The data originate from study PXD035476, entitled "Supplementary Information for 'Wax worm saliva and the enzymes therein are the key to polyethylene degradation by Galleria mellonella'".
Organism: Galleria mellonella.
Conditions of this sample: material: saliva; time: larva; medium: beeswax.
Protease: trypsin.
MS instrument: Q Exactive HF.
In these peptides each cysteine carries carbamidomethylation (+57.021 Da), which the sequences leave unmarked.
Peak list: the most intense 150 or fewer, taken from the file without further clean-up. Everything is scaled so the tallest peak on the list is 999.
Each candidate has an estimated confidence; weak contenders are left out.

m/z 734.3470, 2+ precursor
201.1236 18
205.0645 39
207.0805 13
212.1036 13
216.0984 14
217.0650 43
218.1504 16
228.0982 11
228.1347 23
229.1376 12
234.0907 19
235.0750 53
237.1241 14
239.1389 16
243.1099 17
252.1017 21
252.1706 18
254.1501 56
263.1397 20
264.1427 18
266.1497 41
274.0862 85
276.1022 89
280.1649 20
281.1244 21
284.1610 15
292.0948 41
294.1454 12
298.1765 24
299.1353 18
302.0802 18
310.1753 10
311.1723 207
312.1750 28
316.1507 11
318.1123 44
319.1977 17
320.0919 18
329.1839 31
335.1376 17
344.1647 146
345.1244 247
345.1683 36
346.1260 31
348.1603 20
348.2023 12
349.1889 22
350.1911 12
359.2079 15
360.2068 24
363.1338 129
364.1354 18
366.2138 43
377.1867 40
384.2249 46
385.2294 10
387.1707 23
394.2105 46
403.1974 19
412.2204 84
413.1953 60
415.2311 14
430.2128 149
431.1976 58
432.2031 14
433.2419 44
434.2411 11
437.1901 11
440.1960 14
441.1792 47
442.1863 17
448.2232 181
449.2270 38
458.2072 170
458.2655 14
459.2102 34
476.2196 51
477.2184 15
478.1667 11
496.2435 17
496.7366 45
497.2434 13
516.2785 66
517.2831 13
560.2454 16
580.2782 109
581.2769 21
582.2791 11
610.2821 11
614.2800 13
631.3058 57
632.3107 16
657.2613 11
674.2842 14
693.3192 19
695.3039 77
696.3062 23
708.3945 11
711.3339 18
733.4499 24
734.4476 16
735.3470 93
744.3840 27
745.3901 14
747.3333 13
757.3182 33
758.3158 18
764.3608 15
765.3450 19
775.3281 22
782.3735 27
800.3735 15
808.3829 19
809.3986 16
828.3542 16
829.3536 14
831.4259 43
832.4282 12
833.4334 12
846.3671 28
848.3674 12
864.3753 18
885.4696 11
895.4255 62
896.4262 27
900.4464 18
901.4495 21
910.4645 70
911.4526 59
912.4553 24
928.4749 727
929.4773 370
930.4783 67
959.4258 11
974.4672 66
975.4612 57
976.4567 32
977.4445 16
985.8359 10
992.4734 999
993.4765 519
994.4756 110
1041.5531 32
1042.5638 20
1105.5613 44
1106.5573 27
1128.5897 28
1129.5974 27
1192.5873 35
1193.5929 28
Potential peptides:
* AGM[Oxidation]SLPSIDM[Oxidation]NTAK - very high
Mods: oxidation on M3 and oxidation on M10 | Elemental formula: C59H102N16O23S2 | Error: +3.4 ppm | Intensity explained: 66% | Backbone bonds with an ion: 10 of 13 | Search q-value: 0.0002 | Order taken from the database: A1-M3, A13-K14
Peak identities:
ion	m/z
y9	992.4734
y9-CH4SO	928.4749
y9+i	993.4765
y9-CH4SO+i	929.4773
b4-H2O	345.1244
a5	448.2232
b5-H2O	458.2072
b4	363.1338
y9+2i	994.4756
y5	580.2782
b3	276.1022
int. GM[Oxidation]S-H2O	274.0862
b5-CH4SO	412.2204
y6	695.3039
y9-CH4SO+2i	930.4783
y9-H2O	974.4672
y5-CH4SO	516.2785
y8	895.4255
y6-CH4SO	631.3058
b5	476.2196
y9^2	496.7366
y4	433.2419
y10	1105.5613
y8-CH4SO	831.4259
int. GM[Oxidation]S	292.0948
a5+i	449.2270
y11	1192.5873
b5-H2O+i	459.2102
y10-CH4SO	1041.5531
b4-H2O+i	346.1260
y11-CH4SO	1128.5897
y11+i	1193.5929
y10+i	1106.5573
y11-CH4SO+i	1129.5974
y8+i	896.4262
int. SLP	298.1765
y6+i	696.3062
y5+i	581.2769
y10-CH4SO+i	1042.5638
int. SLP-H2O	280.1649
int. M[Oxidation]SL	348.1603
y7	808.3829
y2-NH3	201.1236
b4-CH4SO	299.1353
b4+i	364.1354
y3	319.1977
a4	335.1376
y2	218.1504
y6-CH4SO+i	632.3107
b5+i	477.2184
y4-H2O	415.2311
int. PSIDM[Oxidation]N	674.2842
y5-CH4SO+i	517.2831
b3-CH4SO	212.1036
y8-CH4SO+2i	833.4334
y8-CH4SO+i	832.4282
y4+i	434.2411
int. SID	316.1507
y5+2i	582.2791